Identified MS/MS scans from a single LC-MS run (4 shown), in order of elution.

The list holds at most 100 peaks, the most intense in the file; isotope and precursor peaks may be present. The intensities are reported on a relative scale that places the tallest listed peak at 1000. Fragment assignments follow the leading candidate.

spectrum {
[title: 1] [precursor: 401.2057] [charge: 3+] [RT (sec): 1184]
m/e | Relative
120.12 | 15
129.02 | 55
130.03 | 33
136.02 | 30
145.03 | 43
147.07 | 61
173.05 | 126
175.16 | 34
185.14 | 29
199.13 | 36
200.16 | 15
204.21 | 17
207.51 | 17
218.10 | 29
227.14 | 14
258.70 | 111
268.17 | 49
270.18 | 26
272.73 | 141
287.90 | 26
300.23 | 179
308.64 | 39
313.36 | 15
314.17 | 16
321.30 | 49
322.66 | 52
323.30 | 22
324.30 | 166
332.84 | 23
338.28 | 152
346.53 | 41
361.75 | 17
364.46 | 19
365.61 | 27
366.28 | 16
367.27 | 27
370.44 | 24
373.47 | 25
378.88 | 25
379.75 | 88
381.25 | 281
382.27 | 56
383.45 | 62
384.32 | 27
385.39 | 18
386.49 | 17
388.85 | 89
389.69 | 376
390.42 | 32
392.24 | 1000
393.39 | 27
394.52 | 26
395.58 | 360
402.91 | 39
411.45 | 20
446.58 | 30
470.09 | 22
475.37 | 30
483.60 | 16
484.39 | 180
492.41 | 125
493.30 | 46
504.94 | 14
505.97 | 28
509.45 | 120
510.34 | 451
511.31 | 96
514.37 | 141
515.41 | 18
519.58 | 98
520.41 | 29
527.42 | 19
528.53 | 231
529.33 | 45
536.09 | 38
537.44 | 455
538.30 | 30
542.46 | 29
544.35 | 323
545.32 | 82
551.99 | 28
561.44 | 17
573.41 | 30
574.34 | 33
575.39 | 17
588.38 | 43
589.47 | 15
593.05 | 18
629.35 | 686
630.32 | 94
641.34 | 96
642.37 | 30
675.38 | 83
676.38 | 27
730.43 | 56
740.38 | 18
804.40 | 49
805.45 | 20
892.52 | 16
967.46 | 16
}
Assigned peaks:
147.07 y(1) +K
218.10 y(2) +A
381.25 y(3) +Y
510.34 y(4) +E
641.34 y(5) +M
321.30 y(5)++
537.44 y(8)++ +REF
268.17 b(2)-NH3
675.38 b(5)-NH3
519.58 b(8)-H2O++
528.53 b(8)++ or y(8)-H2O++
395.58 prec-H2O+++
136.02 immonium Y
382.27 y(3) iso1
511.31 y(4) iso1
642.37 y(5) iso1
676.38 b(5)-NH3 iso1
Interpretation: KREFMEYAK 0.99
Modifications: none | Molecular formula: C54H84N14O15S | Share of listed intensity explained: 29% | Neutral mass: 1200.595 Da

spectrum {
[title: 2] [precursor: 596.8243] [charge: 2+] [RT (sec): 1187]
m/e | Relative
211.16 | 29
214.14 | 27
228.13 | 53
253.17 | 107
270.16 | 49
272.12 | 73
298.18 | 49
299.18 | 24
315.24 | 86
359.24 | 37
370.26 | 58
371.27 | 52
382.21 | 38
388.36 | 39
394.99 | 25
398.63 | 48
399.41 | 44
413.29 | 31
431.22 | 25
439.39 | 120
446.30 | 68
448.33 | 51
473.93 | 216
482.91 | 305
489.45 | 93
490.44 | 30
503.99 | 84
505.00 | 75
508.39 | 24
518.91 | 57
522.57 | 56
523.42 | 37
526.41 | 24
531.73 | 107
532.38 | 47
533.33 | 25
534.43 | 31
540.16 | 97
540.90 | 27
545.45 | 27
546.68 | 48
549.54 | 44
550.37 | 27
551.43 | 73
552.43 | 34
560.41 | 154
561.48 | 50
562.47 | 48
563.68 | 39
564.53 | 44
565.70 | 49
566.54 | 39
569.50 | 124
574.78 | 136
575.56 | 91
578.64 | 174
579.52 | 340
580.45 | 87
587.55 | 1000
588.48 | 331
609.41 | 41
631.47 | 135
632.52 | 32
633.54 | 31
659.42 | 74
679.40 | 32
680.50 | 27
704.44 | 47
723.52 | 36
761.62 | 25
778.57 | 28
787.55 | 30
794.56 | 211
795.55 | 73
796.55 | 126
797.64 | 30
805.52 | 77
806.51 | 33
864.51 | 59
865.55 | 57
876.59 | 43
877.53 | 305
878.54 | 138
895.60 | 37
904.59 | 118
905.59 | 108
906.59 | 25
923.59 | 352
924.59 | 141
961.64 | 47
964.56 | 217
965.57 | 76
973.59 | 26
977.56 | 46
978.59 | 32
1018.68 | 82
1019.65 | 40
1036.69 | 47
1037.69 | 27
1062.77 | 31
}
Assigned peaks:
388.36 y(4)
489.45 y(5) +T
560.41 y(6) +A
631.47 y(7) +A
794.56 y(8) +Y
923.59 y(9) +E
704.44 b(6)
805.52 b(7) +T
904.59 b(8) +V
961.64 b(9) +G
1018.68 b(10) +G
253.17 b(2)-NH3
545.45 b(4)-NH3
787.55 b(7)-H2O
534.43 a(4)
587.55 prec-H2O++
490.44 y(5) iso1
561.48 y(6) iso1
632.52 y(7) iso1
795.55 y(8) iso1
806.51 b(7) iso1
924.59 y(9) iso1
1019.65 b(10) iso1
Interpretation: LREYAATVGGR 0.99
Modifications: none | Molecular formula: C51H85N17O16 | Share of listed intensity explained: 34% | Neutral mass: 1191.634 Da

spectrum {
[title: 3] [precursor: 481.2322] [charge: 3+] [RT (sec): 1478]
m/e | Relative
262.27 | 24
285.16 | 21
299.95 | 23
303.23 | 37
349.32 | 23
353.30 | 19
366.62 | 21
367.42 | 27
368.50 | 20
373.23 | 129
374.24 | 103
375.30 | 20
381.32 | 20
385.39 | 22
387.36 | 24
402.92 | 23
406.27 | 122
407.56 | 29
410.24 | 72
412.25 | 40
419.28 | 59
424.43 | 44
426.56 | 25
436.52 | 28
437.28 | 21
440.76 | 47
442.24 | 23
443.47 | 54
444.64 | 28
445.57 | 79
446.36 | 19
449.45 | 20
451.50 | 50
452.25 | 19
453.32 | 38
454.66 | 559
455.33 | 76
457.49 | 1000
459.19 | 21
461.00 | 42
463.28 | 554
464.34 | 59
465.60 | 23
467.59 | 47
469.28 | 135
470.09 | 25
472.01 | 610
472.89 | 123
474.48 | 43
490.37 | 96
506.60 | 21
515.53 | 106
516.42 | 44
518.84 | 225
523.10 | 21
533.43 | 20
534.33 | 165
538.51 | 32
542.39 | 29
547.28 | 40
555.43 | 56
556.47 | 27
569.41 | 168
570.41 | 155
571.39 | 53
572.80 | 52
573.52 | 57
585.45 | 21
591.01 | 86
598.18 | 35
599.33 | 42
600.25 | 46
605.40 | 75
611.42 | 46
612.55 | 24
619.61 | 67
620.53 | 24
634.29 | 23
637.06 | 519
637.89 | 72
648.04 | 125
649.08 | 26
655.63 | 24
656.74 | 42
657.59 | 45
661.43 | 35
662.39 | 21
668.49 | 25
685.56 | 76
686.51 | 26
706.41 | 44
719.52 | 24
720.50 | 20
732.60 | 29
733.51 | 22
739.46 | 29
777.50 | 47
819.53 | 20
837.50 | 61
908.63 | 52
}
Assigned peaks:
262.27 y(2) +SR
349.32 y(3) +S
406.27 y(4) +G
463.28 y(5) +G
534.33 y(6) +A
605.40 y(7) +A
706.41 b(6)
837.50 b(7) +M
454.66 b(8)++ +A
490.37 b(9)++ +A
518.84 b(10)++ +G
591.01 b(12)++ +GS
464.34 y(5) iso1
Interpretation: RDIAYSMAAGGSSR 0.99
Modifications: none | Molecular formula: C58H96N20O21S | Share of listed intensity explained: 26% | Neutral mass: 1440.675 Da

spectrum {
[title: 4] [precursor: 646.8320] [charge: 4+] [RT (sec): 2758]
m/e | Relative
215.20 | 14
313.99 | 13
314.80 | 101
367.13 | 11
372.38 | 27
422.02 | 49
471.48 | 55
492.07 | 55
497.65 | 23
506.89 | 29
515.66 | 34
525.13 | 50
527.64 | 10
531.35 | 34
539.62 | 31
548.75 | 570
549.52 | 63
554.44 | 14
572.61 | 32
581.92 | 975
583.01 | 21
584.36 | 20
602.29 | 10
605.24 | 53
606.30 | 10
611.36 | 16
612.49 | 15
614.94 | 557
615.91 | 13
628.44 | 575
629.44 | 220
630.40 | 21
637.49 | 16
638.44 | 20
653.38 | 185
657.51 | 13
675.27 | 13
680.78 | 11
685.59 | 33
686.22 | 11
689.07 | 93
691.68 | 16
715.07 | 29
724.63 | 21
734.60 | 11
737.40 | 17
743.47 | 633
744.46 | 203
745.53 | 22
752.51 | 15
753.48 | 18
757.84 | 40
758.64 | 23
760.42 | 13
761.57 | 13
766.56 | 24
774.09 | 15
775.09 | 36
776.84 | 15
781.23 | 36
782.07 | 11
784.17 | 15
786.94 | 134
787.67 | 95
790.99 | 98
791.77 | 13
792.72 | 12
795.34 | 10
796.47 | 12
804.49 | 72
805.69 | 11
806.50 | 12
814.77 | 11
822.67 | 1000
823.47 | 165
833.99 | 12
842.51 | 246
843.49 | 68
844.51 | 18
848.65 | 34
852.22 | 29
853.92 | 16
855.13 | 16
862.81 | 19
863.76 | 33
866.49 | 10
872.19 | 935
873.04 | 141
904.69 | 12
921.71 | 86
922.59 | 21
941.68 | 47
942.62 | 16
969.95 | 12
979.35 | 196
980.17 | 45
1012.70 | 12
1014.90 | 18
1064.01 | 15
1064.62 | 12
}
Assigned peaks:
531.35 y(4)
628.44 y(5) +P
314.80 y(5)++
743.47 y(6) +D
372.38 y(6)++
842.51 y(7) +V
941.68 y(8) +V
471.48 y(8)++
506.89 y(9)++ +A
689.07 b(12)++
822.67 b(15)++ +PVA
548.75 b(15)+++
872.19 b(16)++ +V
581.92 b(16)+++
921.71 b(17)++ +V
614.94 b(17)+++
979.35 b(18)++ +D
653.38 b(18)+++
786.94 b(14)++ or y(21)+++
629.44 y(5) iso1
744.46 y(6) iso1
843.49 y(7) iso1
942.62 y(8) iso1
Interpretation: PEHM(ox)PEDTKPVVPVAVVDPDQLR 0.99
Modifications: oxidation on M4 | Molecular formula: C113H182N30O37S | Share of listed intensity explained: 77% | Neutral mass: 2583.299 Da

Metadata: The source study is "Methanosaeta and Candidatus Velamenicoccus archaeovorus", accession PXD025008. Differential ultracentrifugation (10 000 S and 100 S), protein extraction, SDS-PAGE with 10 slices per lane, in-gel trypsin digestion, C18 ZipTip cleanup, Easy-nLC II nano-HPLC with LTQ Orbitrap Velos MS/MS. Recorded for this sample: run type: fraction series; organism: Methanosaeta and Candidatus Velamenicoccus archaeovorus (enrichment culture); material: cells; medium: methanogenic medium with limonene as carbon source; fraction: gel slice 10. Digest: trypsin. MS instrument: LTQ Orbitrap Velos | fragmentation: CID. Fragment tolerance: 0.5 m/z.